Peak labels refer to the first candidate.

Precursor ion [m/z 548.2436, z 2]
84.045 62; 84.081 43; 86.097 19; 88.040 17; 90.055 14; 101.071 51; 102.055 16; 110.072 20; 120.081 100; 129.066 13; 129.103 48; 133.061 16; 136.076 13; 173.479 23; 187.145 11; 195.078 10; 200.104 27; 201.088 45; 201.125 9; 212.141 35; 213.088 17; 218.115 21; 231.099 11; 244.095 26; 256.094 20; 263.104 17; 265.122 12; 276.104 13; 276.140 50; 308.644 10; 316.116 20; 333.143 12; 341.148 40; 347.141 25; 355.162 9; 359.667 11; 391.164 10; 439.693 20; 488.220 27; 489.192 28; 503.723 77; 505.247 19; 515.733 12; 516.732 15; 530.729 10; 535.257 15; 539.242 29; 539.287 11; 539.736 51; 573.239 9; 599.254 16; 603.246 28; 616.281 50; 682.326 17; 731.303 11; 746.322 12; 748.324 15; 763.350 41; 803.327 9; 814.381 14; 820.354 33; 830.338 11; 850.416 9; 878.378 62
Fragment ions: y1 90.055, y2 218.115, y3 333.143, y7 820.354, b2 276.140, b4 488.220, b5 616.281, b5²⁺ 308.644, b6 763.350, b7 878.378, b7²⁺ 439.693, b8²⁺ 503.723, y2-H2O 200.104, y2-NH3 201.088, y3-NH3 316.116, y7-NH3 803.327, b2-CH4SO 212.141, b5-NH3 599.254, b6-NH3 746.322, b7-CH4SO 814.381, p-H2O²⁺ 539.242, p-NH3²⁺ 539.736, PD internal 213.088, DQ internal 244.095, FD internal 263.104, PDQ internal 341.148, DQF internal 391.164, PDQFD internal 603.246, PDQFDQ internal 731.303, immonium Q-NH3 84.045, immonium K-NH3 84.081, immonium D 88.040, immonium Q 101.071, immonium F 120.081
Match: KM[Oxidation]PDQFDQA
Confidence: 0.99
Mods: oxidation on M2 | Elemental formula: C46H70N12O17S | Calculated monoisotopic mass: 1094.4703 Da | Bond coverage: 6 of 8 | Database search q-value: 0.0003 | Protein: Unconventional myosin-X (MYO10, Q9HD67) | Location: 643-651 | Organism: Homo sapiens | Measured neutral mass: 1094.473 Da | Order not shown by the fragments: K1-M2, P3-D4

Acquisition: Species: Homo sapiens. Sample details: run type: fraction series; strain: SK-N-MC expressing HLA-A*02:01; material: cells; health: Ewing sarcoma; treatment: interferon gamma; dose: 100 IU/mL; time: 24 h; extract: HLA class I peptides (bb7.2 immunoprecipitation); fraction: 3. There was no protease digestion in this experiment. Data were collected with HCD fragmentation on Orbitrap Fusion.